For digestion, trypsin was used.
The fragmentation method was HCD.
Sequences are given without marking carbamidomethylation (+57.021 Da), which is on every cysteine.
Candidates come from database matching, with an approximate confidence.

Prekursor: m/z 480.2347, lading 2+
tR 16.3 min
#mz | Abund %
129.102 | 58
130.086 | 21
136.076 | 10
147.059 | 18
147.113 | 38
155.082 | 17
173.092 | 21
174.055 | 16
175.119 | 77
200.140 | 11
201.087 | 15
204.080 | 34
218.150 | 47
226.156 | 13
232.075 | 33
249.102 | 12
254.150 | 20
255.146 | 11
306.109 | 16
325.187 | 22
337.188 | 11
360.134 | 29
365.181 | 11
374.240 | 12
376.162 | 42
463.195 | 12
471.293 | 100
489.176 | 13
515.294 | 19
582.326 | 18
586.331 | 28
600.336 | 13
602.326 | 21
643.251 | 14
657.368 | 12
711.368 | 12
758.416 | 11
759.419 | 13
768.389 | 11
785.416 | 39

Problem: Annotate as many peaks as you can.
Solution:
471.293 y5
129.102 y1-18
218.150 y2
785.416 y8
147.113 y1
204.080 a2
232.075 b2
360.134 b3
325.187 internal-PGVA
130.086 y1-17
254.150 internal-PGV
147.059 a1
582.326 y6-18
155.082 internal-PG
643.251 b6
600.336 y6
489.176 b4
711.368 y7-17
374.240 y4
200.140 y2-18
768.389 y8-17

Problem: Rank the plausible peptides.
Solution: (+43.01)-MGQEPGVAK
Estimated probability: 0.99

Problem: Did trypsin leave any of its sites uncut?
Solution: There are none.